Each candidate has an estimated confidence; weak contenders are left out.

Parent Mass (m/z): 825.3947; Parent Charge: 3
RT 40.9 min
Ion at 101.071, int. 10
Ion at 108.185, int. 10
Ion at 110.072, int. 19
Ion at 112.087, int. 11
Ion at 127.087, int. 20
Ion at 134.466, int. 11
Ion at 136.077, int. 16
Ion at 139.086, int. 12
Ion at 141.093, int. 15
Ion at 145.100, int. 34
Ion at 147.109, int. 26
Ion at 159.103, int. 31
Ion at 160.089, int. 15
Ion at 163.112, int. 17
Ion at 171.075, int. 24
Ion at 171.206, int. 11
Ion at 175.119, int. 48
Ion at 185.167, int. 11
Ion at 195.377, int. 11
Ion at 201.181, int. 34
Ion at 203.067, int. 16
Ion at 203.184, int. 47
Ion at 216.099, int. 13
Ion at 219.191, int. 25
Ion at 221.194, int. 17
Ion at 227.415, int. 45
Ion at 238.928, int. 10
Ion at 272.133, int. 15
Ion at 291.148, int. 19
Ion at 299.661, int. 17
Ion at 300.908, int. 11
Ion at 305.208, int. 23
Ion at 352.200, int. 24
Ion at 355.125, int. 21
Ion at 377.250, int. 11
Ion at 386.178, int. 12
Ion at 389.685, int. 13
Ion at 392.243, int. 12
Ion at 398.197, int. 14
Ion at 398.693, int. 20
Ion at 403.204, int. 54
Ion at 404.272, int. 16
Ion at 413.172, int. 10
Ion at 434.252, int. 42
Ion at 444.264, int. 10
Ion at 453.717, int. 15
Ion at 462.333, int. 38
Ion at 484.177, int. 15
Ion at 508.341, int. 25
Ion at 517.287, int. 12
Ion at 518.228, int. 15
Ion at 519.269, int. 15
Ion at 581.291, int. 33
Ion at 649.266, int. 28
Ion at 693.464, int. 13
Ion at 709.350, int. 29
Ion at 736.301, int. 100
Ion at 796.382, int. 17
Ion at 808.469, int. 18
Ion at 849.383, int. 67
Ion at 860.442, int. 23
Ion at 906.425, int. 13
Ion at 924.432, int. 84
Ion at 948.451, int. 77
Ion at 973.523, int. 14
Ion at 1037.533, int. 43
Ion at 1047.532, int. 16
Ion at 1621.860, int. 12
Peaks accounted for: 175.12 y1 +R | 403.20 y3 +NN | 518.23 y4 +D | 649.27 y5 +M | 736.30 y6 +S | 849.38 y7 +L | 948.45 y8 +V | 1047.53 y9 +V | 434.25 b1 +[+304.2054]-E | 581.29 b2 +M[+15.9949] | 709.35 b3 +Q | 796.38 b4 +S | 924.43 b5 +Q | 1037.53 b6 +I | 272.13 y2-NH3 | 386.18 y3-NH3 | 517.29 b2-CH4SO | 860.44 b5-CH4SO | 906.43 b5-H2O | 973.52 b6-CH4SO | 203.07 int. SD | 216.10 int. QS | 101.07 Q immonium | 112.09 R-NH3 immonium
Best candidate: [+304.2054]-EM[+15.9949]QSQISDTSVVLSMDNNR (confidence 0.99)
Mods: an iTRAQ 8-plex tag on the N-terminus and oxidation on M2
Chemical formula: C92[13C]7H168N29[15N]O39S2
Monoisotopic mass: 2473.1732 Da
Error: -4.4 ppm
Matched intensity: 49%
Precursor neutral mass: 2473.162 Da
Residues the ladder does not order: S7-S10

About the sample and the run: The sample comes from Capra hircus. Recorded for this sample: strain: Anhui white goat; material: ovary; itraq mix: prepubertal and pubertal ovaries. Digest: trypsin. Note that the instrument was Q Exactive HF.